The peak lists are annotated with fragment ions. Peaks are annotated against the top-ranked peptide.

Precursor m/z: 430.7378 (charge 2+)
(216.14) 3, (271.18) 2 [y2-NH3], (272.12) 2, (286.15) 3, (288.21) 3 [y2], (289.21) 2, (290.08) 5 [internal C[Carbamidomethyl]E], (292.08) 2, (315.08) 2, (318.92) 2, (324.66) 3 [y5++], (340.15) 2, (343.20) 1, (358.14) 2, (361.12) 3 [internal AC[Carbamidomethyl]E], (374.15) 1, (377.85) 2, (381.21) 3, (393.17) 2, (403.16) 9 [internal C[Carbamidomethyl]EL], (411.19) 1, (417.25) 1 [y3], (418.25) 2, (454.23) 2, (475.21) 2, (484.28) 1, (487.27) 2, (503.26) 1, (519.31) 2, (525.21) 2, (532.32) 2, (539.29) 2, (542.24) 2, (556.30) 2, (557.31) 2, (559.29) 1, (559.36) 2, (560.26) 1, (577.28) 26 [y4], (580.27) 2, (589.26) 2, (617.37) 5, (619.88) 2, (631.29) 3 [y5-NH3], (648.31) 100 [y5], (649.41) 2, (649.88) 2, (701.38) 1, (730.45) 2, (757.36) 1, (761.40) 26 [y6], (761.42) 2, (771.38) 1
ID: VLAC[Carbamidomethyl]ELR, 99%
Modifications: carbamidomethylation on C4 | Formula: C36H65N11O11S | Calculated monoisotopic mass: 859.4586 Da | Precursor error: +2.9 ppm | Bonds covered: 5 of 6 | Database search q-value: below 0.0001 | From protein: Heat shock protein, Hsp20 family (BruAb1_0159, Q57FL3) | Taxon: Brucella abortus

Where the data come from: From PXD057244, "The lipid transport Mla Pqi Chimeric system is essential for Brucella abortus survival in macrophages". The sample is from Brucella abortus. The sample: material: cell lysate; extract: Strep-tag affinity pull-down of MpcA (MagStrep XT beads). For digestion, trypsin was used. The instrument used was timsTOF Pro.